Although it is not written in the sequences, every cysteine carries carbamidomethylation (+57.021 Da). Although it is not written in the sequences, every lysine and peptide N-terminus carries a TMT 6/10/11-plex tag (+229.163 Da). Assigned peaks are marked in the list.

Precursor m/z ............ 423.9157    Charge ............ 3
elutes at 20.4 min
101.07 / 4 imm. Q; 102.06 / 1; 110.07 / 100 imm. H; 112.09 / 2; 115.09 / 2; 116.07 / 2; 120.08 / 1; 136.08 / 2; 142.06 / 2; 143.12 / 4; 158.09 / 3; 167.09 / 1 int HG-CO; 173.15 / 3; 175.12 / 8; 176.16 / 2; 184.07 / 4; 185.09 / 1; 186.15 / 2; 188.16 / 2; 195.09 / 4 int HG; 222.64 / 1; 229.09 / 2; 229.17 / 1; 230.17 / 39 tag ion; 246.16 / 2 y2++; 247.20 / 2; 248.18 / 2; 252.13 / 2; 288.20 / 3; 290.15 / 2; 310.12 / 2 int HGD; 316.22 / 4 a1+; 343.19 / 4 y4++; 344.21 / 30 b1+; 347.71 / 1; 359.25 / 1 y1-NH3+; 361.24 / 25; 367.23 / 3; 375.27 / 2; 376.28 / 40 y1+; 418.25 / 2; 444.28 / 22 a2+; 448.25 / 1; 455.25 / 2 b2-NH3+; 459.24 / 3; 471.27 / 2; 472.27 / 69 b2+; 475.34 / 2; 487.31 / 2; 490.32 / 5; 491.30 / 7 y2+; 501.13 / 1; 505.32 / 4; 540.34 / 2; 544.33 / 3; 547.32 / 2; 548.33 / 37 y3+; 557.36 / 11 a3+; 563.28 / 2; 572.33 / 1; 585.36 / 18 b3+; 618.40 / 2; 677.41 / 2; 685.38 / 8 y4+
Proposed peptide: NQLHGDK
Estimated confidence: very high, 99%
Other contenders: none
PTMs: only the fixed ones | Formula: C49[13C]8H94N14[15N]2O16 | Monoisotopic mass: 1268.7243 Da | Error: +0.8 ppm | Share of listed intensity explained: 76% | Backbone bonds with an ion: 6 of 6 | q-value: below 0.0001 | Precursor neutral mass: 1268.725 Da

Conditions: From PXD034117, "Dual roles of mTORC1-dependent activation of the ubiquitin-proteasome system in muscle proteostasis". The specimen is from Mus musculus. Conditions of this sample: material: skeletal muscle. The sample was digested using trypsin. For these measurements the instrument was Q Exactive HF.